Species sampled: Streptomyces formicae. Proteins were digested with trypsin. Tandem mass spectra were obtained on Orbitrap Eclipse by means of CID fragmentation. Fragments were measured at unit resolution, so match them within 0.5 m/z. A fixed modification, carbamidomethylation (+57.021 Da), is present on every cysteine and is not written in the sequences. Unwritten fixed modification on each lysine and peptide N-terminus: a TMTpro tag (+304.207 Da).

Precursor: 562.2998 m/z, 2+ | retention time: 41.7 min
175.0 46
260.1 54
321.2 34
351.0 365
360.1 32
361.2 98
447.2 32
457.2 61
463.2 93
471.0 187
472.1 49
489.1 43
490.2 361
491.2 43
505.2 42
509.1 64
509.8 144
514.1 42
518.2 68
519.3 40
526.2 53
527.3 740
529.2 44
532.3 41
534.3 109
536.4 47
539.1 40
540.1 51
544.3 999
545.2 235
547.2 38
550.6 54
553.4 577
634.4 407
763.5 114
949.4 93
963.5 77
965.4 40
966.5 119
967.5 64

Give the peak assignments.
y(1) = 175.0, y(3) = 361.2, y(4) = 490.2, y(4) 13C = 491.2, b(2) = 519.3, parent-H2O++ = 553.4, b(3) = 634.4, b(4) = 763.5, b(6) = 949.4

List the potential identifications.
LTDEGER
Probability correct: 0.85
Next best: n/a

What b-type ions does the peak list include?
b2, b3, b4 and b6.

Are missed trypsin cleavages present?
Missed cleavages: none.

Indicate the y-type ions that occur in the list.
y1, y3 and y4.

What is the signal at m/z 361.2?
The peak at m/z 361.2 is y(3): the last 3 residues (GER), charge 1+.